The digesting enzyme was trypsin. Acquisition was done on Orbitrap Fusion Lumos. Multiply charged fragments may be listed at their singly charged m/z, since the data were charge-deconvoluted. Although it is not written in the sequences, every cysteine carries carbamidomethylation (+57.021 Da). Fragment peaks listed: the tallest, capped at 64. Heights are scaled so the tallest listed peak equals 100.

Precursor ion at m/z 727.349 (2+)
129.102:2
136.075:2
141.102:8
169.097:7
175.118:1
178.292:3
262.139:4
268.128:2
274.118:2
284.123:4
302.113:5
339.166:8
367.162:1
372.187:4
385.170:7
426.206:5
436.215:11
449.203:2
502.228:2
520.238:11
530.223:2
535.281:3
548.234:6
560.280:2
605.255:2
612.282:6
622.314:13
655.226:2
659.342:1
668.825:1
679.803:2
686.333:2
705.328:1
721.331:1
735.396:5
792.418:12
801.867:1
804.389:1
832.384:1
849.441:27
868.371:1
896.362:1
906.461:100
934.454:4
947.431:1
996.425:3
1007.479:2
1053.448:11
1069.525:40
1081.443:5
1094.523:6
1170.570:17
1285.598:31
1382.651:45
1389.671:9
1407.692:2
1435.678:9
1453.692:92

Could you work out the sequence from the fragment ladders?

With a charge of 2+, the precursor at m/z 727.349 amounts to 1452.683 Da as a neutral molecule.

y series (read from the C-terminus; start 19.018, water plus a proton):
y1 175.118: +156.100 = R
y(n) 436.215: +261.097 = perhaps C(+57.02) + T, or F + N, or M(+15.99) + N (order unknown)
y(n) 535.281: +99.066 = V
y(n) 622.314: +87.033 = S
y(n) 735.396: +113.082 = L/I
y(n) 792.418: +57.022 = G
y(n) 849.441: +57.023 = G
y(n) 906.461: +57.020 = G
y(n) 1069.525: +163.064 = Y
y(n) 1170.570: +101.045 = T
y(n) 1285.598: +115.028 = possibly D
y(n) 1382.651: +97.053 = P
Last y ion to whole peptide (MH+): 71.04 = A

Stepping through the b ions from the N-terminus, beginning from a proton (1.007):
b2 169.097: +168.090 = perhaps A + P (order unknown)
b3 284.123: +115.026 = possibly D
b4 385.170: +101.047 = T
b5 548.234: +163.064 = Y
b6 605.255: +57.021 = G
b(n) 832.384: +227.129 = perhaps A + R, or L/I + N, or Q + V (order unknown)

These singly charged ions give only part of the sequence: AP<gap 115.026>TYGGGLSV<gap 261.097>R. I and L are not distinguished.

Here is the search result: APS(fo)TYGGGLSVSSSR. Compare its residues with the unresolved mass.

115.026 = S(fo) (calculated 115.027)
261.097 = SSS (calculated 261.096)
The whole peptide comes to 1452.684 Da, against 1452.683 measured.

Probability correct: 0.90
Peak labels: y1 175.118, y4 436.215, y5 535.281, y6 622.314, y7 735.396, y8 792.418, y9 849.441, y10 906.461, y11 1069.525, y12 1170.570, y13 1285.598, y14 1382.651, b2 169.097, b3 284.123, b4 385.170, b5 548.234, b6 605.255, b9 832.384, b4-H2O 367.162, b5-H2O 530.223, a2 141.102, a5 520.238, a9 804.389, precursor 1453.692, imm(Y) 136.075